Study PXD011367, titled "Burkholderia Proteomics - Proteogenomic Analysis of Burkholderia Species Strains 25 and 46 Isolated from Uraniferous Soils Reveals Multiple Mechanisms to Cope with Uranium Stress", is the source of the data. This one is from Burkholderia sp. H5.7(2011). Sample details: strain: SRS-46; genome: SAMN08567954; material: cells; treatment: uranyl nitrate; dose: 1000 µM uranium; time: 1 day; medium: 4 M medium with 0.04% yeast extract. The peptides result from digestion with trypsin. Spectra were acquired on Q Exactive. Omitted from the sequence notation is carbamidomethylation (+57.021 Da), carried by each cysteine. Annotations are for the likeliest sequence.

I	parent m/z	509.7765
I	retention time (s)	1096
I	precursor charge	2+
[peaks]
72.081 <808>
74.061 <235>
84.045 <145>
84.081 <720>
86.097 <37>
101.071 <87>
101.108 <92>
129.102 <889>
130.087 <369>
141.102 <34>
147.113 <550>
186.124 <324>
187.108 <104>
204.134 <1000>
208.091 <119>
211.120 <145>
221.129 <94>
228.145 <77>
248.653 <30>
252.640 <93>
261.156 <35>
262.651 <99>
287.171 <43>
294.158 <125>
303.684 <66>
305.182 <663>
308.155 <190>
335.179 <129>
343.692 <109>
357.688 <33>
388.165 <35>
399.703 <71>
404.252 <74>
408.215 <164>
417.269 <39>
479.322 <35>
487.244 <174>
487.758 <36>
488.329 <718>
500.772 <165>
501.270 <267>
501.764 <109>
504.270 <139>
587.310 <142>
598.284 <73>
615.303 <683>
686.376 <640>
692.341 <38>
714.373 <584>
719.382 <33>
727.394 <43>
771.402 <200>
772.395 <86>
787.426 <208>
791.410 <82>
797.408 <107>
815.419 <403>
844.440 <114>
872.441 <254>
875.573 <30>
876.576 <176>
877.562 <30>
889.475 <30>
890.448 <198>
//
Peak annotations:
ion	m/z
immonium V	72.081
immonium T	74.061
immonium Q-NH3	84.045
immonium K-NH3	84.081
immonium Q	101.071
immonium K	101.108
y1-H2O	129.102
y1-NH3	130.087
y1	147.113
y2-H2O	186.124
y2-NH3	187.108
y2	204.134
b2-NH3	211.120
b2	228.145
y3-H2O	287.171
y3	305.182
b5++	308.155
b6++	357.688
internal VCQ	388.165
b7-NH3++	399.703
y4	404.252
b7++	408.215
b4	487.244
precursor-H2O++	500.772
a5	587.310
b5	615.303
a6	686.376
y6	692.341
b6	714.373
a7	787.426
y7	791.410
b7-H2O	797.408
b7	815.419
a8	844.440
b8	872.441
Proposed sequence: ARVCQVTGK - 0.99
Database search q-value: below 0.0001; Observed mass: 1017.538 Da; Order not fixed by the main ion series: A1-R2